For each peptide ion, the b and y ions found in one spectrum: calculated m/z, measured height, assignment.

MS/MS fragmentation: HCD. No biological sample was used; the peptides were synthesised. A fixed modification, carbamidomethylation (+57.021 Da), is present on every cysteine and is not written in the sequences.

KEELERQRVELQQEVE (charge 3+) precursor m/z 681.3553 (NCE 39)
148.060 72 y1+
247.129 26 y2+
258.145 3 b2+
387.187 2 b3+
535.291 8 b8++
584.825 4 b9++
649.347 36 b10++
705.889 44 b11++
769.918 100 b12++
785.415 4 b6+
833.947 46 b13++
898.469 56 b14++
957.482 3 y15++

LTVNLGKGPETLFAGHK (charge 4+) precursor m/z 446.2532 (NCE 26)
147.113 3 y1+
206.619 2 y4++
215.139 24 b2+
280.153 17 y5++
284.172 6 y2+
336.695 6 y6++
341.193 16 y3+
387.219 4 y7++
412.230 38 y4+
428.250 8 b4+
452.254 2 y13+++
490.268 10 y14+++
500.267 2 y9++
505.287 6 b10++
523.291 20 y15+++
528.777 9 y10++
541.334 2 b5+
555.811 9 b11++
556.974 15 y16+++
559.299 72 y5+
592.825 5 y11++
598.356 2 b6+
621.336 38 y12++
672.383 9 y6+
677.878 34 y13++
734.899 100 y14++
773.430 6 y7+
783.472 2 b8+
784.433 3 y15++
999.526 4 y9+
1009.568 3 b10+
1056.547 12 y10+
1110.615 4 b11+
1241.664 2 y12+

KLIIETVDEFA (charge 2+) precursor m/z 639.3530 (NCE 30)
237.123 56 y2+
242.186 3 b2+
355.270 16 b3+
399.260 1 b7++
456.774 2 b8++
468.354 21 b4+
481.193 2 y4+
521.295 2 b9++
597.397 14 b5+
698.445 14 b6+
797.513 20 b7+
912.540 36 b8+
1041.583 100 b9+
1188.651 3 b10+

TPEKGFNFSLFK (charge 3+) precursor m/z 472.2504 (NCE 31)
147.113 48 y1+
199.108 32 b2+
294.181 64 y2+
321.186 7 y5++
328.150 4 b3+
407.265 27 y3+
456.245 4 b4+
494.297 84 y4+
504.743 4 b9++
513.267 4 b5+
544.300 37 y9++
608.822 27 y10++
641.366 54 y5+
657.348 100 y11++
660.335 14 b6+
755.409 18 y6+
774.378 9 b7+
902.477 9 y7+
921.446 2 b8+
959.499 52 y8+
1008.479 4 b9+
1087.594 21 y9+
1121.563 2 b10+
1216.636 5 y10+

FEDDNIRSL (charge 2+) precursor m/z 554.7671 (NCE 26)
219.134 5 y2+
277.118 38 b2+
375.235 15 y3+
392.145 6 b3+
445.704 2 b7++
481.233 2 y8++
488.319 7 y4+
489.220 2 b8++
507.172 3 b4+
602.362 10 y5+
621.215 1 b5+
717.389 13 y6+
734.299 2 b6+
832.416 100 y7+
890.400 4 b7+
961.458 23 y8+

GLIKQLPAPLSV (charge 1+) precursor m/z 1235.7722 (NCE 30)
171.113 2 b2+
205.118 2 y2+
284.197 15 b3+
415.255 55 y4+
486.292 4 y5+
540.350 53 b5+
583.345 54 y6+
653.434 100 b6+
696.429 25 y7+
750.487 8 b7+
821.524 30 b8+
824.488 3 y8+
918.577 3 b9+
952.583 10 y9+
1031.661 9 b10+
1065.667 3 y10+
1118.693 6 b11+

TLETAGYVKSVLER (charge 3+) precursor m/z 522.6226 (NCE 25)
215.139 14 b2+
344.182 2 b3+
525.801 4 y9++
561.319 5 y10++
603.346 2 y5+
611.843 19 y11++
676.364 100 y12++
731.441 1 y6+
732.906 6 y13++
830.509 1 y7+

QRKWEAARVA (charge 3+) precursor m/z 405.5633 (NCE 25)
189.123 2 y2+
285.167 7 b2+
300.174 15 b4++
345.224 7 y3+
364.696 15 b5++
401.714 7 y7++
413.262 22 b3+
416.262 43 y4+
465.761 4 y8++
487.299 100 y5+
513.783 2 b8++
543.812 4 y9++
599.341 15 b4+
616.341 35 y6+
802.421 4 y7+

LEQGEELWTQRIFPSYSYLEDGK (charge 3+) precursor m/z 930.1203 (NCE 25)
147.113 3 y1+
204.134 15 y2+
243.134 52 b2+
319.161 9 y3+
371.193 24 b3+
428.214 6 b4+
448.204 6 y4+
557.257 12 b5+
561.288 6 y5+
579.769 24 y10++
653.304 12 y11++
685.839 30 b11++
724.351 9 y6+
742.381 24 b12++
787.896 6 y13++
799.383 15 b7+
811.383 12 y7+
815.915 12 b13++
851.925 15 y14++
864.441 9 b14++
902.449 67 y15++
907.957 6 b15++
974.447 9 y8+
985.463 6 b8+
995.489 67 y16++
1052.031 30 y17++
1061.479 12 y9+
1116.552 36 y18++
1158.531 100 y10+
1181.073 15 y19++
1209.584 73 y20++
1214.569 3 b10+
1273.614 39 y21++
1305.600 24 y11+
1338.135 9 y22++
1418.684 3 y12+
1630.822 6 b13+

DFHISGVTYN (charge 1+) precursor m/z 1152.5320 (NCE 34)
296.124 1 y2+
397.172 1 y3+
400.162 100 b3+
513.246 24 b4+
600.278 11 b5+
657.299 14 b6+
756.367 11 b7+
857.415 3 b8+
890.437 3 y8+
1020.479 2 b9+

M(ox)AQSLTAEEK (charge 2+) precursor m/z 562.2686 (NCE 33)
147.113 15 y1+
219.080 44 b2+
276.155 33 y2+
347.138 33 b3+
405.198 14 y3+
434.170 5 b4+
453.232 2 y8++
476.235 33 y4+
547.254 2 b5+
577.283 58 y5+
648.302 2 b6+
690.367 29 y6+
777.399 100 y7+
905.457 47 y8+
976.495 27 y9+

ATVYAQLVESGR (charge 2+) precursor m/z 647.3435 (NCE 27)
173.092 20 b2+
175.119 2 y1+
232.140 8 y2+
272.160 24 b3+
319.172 26 y3+
394.717 5 y7++
430.235 2 y8++
435.224 14 b4+
448.215 48 y4+
506.261 9 b5+
511.767 10 y9++
547.283 68 y5+
561.301 10 y10++
634.320 6 b6+
660.367 57 y6+
747.404 8 b7+
788.426 75 y7+
846.472 2 b8+
859.463 100 y8+
1022.527 89 y9+
1121.595 16 y10+

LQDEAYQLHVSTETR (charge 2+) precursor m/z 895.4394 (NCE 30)
175.119 5 y1+
242.150 38 b2+
276.167 33 y2+
357.177 23 b3+
405.209 6 y3+
486.219 9 b4+
557.257 6 b5+
593.289 79 y5+
617.315 10 y10++
652.833 9 y11++
692.357 44 y6+
693.338 7 b12++
717.355 22 y12++
720.320 7 b6+
774.868 41 y13++
829.416 100 y7+
838.897 6 y14++
848.378 16 b7+
942.500 55 y8+
961.463 8 b8+
1070.559 61 y9+
1098.521 20 b9+
1197.590 31 b10+
1233.622 54 y10+
1304.659 30 y11+
1548.729 33 y13+